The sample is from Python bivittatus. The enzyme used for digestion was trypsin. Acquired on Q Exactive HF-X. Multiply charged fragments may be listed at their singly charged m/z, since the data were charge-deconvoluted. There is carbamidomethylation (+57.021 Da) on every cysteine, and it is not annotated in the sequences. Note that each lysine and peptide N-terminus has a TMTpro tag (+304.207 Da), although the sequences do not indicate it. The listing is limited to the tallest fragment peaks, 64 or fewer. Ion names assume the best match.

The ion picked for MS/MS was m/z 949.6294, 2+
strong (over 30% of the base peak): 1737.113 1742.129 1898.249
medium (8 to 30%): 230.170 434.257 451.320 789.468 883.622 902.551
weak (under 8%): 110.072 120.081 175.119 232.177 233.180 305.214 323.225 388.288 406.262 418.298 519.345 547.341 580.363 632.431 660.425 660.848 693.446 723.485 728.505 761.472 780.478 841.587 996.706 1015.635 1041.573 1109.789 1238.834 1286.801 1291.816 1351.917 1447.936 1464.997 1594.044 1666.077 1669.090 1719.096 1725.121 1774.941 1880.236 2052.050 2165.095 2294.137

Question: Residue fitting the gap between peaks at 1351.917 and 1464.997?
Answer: The gap amounts to 113.080; the matching residue is leucine or isoleucine (L/I) at residue mass 113.084.

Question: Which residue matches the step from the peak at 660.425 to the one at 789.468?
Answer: For a gap of 129.043, the match is glutamate (E), with residue mass 129.043.

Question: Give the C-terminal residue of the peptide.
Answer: K = lysine.

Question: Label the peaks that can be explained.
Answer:
- y1, 451.320
- y2, 883.622
- y3, 996.706
- y4, 1109.789
- y5, 1238.834
- y6, 1351.917
- y7, 1464.997
- b1, 434.257
- b2, 547.341
- b3, 660.425
- b4, 789.468
- b5, 902.551
- b6, 1015.635
- b7, 1447.936
- a1, 406.262
- a2, 519.345
- a3, 632.431
- a4, 761.472
- prec, 1898.249
- intact tag, 305.214

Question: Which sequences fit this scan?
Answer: EIIELLKK
Estimated confidence: 99%
Close rivals: n/a